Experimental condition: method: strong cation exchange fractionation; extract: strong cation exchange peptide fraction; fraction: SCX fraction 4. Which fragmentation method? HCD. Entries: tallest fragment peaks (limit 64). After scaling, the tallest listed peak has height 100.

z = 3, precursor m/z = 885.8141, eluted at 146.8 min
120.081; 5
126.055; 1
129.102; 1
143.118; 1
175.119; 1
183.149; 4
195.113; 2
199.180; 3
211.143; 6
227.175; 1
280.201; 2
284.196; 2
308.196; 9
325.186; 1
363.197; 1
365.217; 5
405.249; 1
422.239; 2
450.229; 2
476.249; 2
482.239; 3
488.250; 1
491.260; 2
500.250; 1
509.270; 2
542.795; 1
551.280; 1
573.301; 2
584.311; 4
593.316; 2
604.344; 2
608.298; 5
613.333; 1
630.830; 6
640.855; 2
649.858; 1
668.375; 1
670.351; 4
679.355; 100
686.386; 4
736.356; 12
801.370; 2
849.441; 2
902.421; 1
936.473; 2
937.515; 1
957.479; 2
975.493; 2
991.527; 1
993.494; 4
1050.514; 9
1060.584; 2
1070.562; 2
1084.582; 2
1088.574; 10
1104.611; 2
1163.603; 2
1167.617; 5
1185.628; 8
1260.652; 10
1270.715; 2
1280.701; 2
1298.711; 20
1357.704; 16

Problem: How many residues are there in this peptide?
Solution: 28 residues.

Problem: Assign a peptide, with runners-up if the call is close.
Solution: LPPPPPSPPGFTLPPLGGSLGAGTSTSR [fairly confident, 90%]

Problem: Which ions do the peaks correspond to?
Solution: 679.36 (y15^2), 1298.71 (b13), 1357.70 (y15), 736.36 (y8), 1260.65 (y14), 1050.51 (y12), 308.20 (b3), 1185.63 (b12), 630.83 (y14^2), 211.14 (b2), 608.30 (y6), 1167.62 (b12-H2O), 120.08 (F immonium), 365.22 (PPLG internal), 183.15 (a2), 993.49 (y11), 686.39 (b7), 670.35 (y15-H2O^2), 476.25 (PPPPS internal), 849.44 (y9), 280.20 (a3), 509.27 (PPLGGS internal), 975.49 (y11-H2O), 1280.70 (b13-H2O), 1163.60 (y13), 1270.72 (a13), 422.24 (PPLGG internal), 573.30 (y13-H2O^2), 936.47 (y10), 450.23 (y4), 1084.58 (b11), 195.11 (PP internal), 175.12 (y1), 668.38 (b7-H2O), 500.25 (PPGFT internal), 488.25 (y11-H2O^2), 613.33 (PPGFTL internal), 363.20 (y3), 405.25 (b4), 937.52 (b10), 551.28 (y5), 325.19 (PLGG internal)

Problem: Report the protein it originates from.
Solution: Mitochondrial import receptor subunit TOM40 homolog (TOMM40, O96008), residues 25 to 52.

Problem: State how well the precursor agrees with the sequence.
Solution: +5.1 ppm, based on a calculated m/z of 885.8095.

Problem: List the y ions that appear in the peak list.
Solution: y1, y3, y4, y5, y6, y8, y9, y10, y11, y12, y13, y14 and y15.